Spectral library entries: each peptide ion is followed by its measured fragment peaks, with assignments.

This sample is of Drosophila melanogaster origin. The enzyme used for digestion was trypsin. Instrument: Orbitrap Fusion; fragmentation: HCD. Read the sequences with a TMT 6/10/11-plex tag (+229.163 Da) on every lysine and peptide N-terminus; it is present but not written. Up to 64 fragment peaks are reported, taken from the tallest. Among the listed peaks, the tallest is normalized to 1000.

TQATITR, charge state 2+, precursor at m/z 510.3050
(136.076; 48); (141.066; 234); (158.092; 259) (y1-17); (169.061; 192); (175.119; 1000) (y1); (176.160; 57);
(183.149; 198); (188.160; 55); (211.144; 87); (215.139; 67); (230.170; 545) (cleaved tag); (248.181; 166);
(259.140; 173) (y2-17); (271.176; 67); (276.167; 55) (y2); (288.203; 456); (303.223; 64) (a1); (307.179; 49);
(331.218; 177) (b1); (359.213; 129); (360.199; 48); (376.276; 182); (417.246; 245); (459.276; 172) (b2);
(487.271; 89); (488.293; 234); (490.299; 42) (y4); (501.301; 139) (precursor-18^2); (502.319; 50) (a3); (505.318; 111);
(523.262; 55); (530.314; 319) (b3); (561.335; 78) (y5); (587.335; 94); (602.299; 511); (603.366; 67) (a4);
(613.351; 157) (b4-18); (631.361; 575) (b4); (637.305; 139); (645.377; 137); (660.331; 76); (689.394; 129) (y6);
(703.346; 122); (709.375; 59); (716.451; 72) (a5); (726.435; 69) (b5-18); (731.341; 353); (732.344; 369);
(744.445; 216) (b5); (746.425; 250); (752.333; 117); (790.442; 151); (810.423; 73); (818.453; 58);
(820.460; 49); (844.386; 57); (845.496; 75) (b6); (853.380; 111); (860.411; 64); (861.411; 279);
(861.478; 269); (862.413; 339); (862.478; 564); (864.485; 469)
Confidence: 0.99

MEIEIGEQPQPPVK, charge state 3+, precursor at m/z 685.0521
(120.081; 31); (136.076; 21); (159.076; 28) (GE-28 internal); (169.134; 24) (PV-28 internal); (175.119; 34); (187.071; 87) (GE internal);
(197.129; 22) (PV internal); (198.124; 55) (QP-28 internal); (209.092; 48); (226.119; 200) (QP internal); (230.170; 209) (cleaved tag); (240.098; 27);
(248.181; 36); (257.088; 31); (286.702; 152) (y3^2); (296.099; 25); (300.155; 20) (EIG internal); (314.109; 69);
(315.130; 25) (GEQ internal); (335.228; 386) (y4^2); (337.150; 19); (356.172; 18); (358.154; 20); (359.028; 23);
(361.211; 44) (b1); (376.276; 309) (y1); (413.178; 20); (439.271; 20) (y6-17^2); (447.313; 45); (462.258; 24) (a2);
(473.328; 34); (475.344; 100) (y2); (490.253; 190) (b2); (491.281; 24); (572.397; 455) (y3); (575.342; 34) (a3);
(590.350; 45); (603.337; 170) (b3); (621.274; 24); (651.439; 18) (y4-18); (668.448; 25); (669.450; 1000) (y4);
(704.385; 72) (a4); (731.376; 19); (732.380; 673) (b4); (737.418; 26); (768.342; 18); (769.346; 28);
(780.481; 74) (y5-17); (799.457; 18); (817.470; 38) (a5); (845.464; 253) (b5); (859.524; 30); (882.429; 22);
(894.561; 66) (y6); (902.486; 223) (b6); (940.452; 21); (1003.533; 69) (a7); (1010.469; 23); (1011.473; 55);
(1031.528; 245) (b7); (1048.555; 75); (1131.592; 44) (a8); (1159.587; 160) (b8)
Confidence: 0.99

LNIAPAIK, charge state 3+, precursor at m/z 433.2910
(141.102; 94) (AP-28 internal); (169.097; 99) (AP internal); (230.170; 187) (cleaved tag); (315.259; 54) (a1); (329.228; 25) (y4^2); (343.254; 167) (b1);
(376.276; 366) (y1); (413.307; 14); (429.302; 87) (a2); (456.294; 17); (457.297; 1000) (b2); (489.360; 305) (y2);
(542.386; 342) (a3); (560.397; 276) (y3); (569.397; 16); (570.381; 455) (b3); (613.424; 25) (a4); (641.419; 147) (b4);
(657.450; 350) (y4); (809.509; 11) (b6)
Confidence: 0.99